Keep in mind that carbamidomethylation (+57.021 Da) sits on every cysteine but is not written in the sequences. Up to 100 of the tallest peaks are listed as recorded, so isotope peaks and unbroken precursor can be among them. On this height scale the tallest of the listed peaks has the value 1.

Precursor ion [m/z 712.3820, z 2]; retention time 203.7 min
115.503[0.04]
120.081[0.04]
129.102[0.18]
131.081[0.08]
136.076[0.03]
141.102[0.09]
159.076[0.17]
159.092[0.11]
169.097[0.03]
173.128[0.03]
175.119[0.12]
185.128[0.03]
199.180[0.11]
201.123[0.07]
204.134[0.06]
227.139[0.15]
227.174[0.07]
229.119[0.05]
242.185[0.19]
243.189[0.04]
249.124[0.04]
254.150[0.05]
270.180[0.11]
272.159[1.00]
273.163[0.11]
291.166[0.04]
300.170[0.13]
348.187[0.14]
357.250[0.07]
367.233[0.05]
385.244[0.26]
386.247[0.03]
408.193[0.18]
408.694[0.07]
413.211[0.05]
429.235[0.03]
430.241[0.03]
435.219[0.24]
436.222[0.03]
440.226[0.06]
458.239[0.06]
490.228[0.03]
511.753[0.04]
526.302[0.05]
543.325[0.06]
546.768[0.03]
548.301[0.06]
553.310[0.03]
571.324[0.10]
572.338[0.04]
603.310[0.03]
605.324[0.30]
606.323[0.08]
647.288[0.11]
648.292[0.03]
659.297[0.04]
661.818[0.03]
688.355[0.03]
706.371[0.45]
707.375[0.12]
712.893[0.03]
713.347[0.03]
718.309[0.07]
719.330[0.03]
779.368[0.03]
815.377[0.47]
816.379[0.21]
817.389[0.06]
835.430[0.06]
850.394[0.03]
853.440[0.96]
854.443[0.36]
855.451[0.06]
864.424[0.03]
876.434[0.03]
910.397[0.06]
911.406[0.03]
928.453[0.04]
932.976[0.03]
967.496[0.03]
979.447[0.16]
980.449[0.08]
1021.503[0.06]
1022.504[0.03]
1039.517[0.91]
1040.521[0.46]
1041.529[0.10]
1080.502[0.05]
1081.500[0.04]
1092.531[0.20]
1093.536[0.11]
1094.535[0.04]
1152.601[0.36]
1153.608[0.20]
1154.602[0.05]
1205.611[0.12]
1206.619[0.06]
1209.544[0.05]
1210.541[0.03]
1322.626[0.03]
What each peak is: 204.13 [y2 +GK] | 291.17 [y3 +S] | 348.19 [y4 +G] | 435.22 [y5 +S] | 548.30 [y6 +L] | 605.32 [y7 +G] | 706.37 [y8 +T] | 853.44 [y9 +F] | 1039.52 [y10 +W] | 1152.60 [y11 +L] | 159.08 [b2 +SA] | 272.16 [b3 +I] | 385.24 [b4 +L] | 571.32 [b5 +W] | 129.10 [y1-H2O] | 688.36 [y8-H2O] | 835.43 [y9-H2O] | 1021.50 [y10-H2O] | 511.75 [y10-NH3^2] | 254.15 [b3-H2O] | 367.23 [b4-H2O] | 553.31 [b5-H2O] | 131.08 [a2] | 357.25 [a4] | 543.33 [a5] | 173.13 [int. LS-CO] | 185.13 [int. AI] | 199.18 [int. IL-CO] | 201.12 [int. LS] | 227.17 [int. IL] | 249.12 [int. FT] | 300.17 [int. LW] | 120.08 [imm F] | 159.09 [imm W] | 273.16 [b3 M+1] | 386.25 [b4 M+1] | 436.22 [y5 M+1] | 606.32 [y7 M+1] | 707.38 [y8 M+1] | 854.44 [y9 M+1] | 855.45 [y9 M+2] | 1022.50 [y10-H2O M+1] | 1040.52 [y10 M+1] | 1041.53 [y10 M+2] | 1153.61 [y11 M+1] | 1154.60 [y11 M+2]
Interpretation: SAILWFTGLSGSGK
Certainty: very strong, 99%
Other possibilities: none close
Molecular formula: C66H102N16O19
Monoisotopic mass: 1422.7507 Da
Explained intensity: 67%
Bonds covered: 11 of 13
Measured neutral mass: 1422.749 Da
Order taken from the database: S1-A2, G13-K14

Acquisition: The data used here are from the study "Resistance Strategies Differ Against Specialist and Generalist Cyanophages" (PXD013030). The sample: organism: Synechococcus; treatment: uninfected. Proteolytic enzyme: trypsin. Which instrument and fragmentation? Q Exactive and HCD.